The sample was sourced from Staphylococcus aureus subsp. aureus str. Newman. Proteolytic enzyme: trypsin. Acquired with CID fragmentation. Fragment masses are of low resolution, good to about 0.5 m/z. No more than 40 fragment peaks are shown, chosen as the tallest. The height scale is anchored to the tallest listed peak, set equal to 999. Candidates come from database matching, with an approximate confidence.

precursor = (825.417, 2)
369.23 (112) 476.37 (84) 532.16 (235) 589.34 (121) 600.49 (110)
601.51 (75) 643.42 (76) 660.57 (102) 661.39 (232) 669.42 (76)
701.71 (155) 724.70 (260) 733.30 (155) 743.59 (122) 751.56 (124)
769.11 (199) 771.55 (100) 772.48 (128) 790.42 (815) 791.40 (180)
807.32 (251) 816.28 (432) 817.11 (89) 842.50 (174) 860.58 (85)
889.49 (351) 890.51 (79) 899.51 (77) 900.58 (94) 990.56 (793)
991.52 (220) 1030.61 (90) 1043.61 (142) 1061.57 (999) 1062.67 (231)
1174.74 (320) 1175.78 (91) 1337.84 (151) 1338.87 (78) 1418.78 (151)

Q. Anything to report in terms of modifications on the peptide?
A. No, there is none to report.

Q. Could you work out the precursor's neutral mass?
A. M = (m/z − 1.00728) × 2 = 1648.819 Da.

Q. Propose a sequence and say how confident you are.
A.
  IAQYLATVEEYHGR	almost certain

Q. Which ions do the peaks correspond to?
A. 369.23 = y3 | 661.39 = y5 | 790.42 = y6 | 889.49 = y7 | 990.56 = y8 | 1061.57 = y9 | 1174.74 = y10 | 1337.84 = y11 | 669.42 = y11(2+) | 769.11 = y13(2+) | 476.37 = b4 | 589.34 = b5 | 860.58 = b8 | 1418.78 = b12 | 772.48 = y6-18 | 1043.61 = y9-18 | 842.50 = b8-18 | 660.57 = b6 or y11-18(2+) | 816.28 = parent-18(2+) | 791.40 = y6 iso1 | 890.51 = y7 iso1 | 991.52 = y8 iso1 | 1062.67 = y9 iso1 | 1175.78 = y10 iso1 | 1338.87 = y11 iso1

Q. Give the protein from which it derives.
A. Uncharacterized protein (NWMN_0725, A0A0H3K7K3), residues 40 to 53.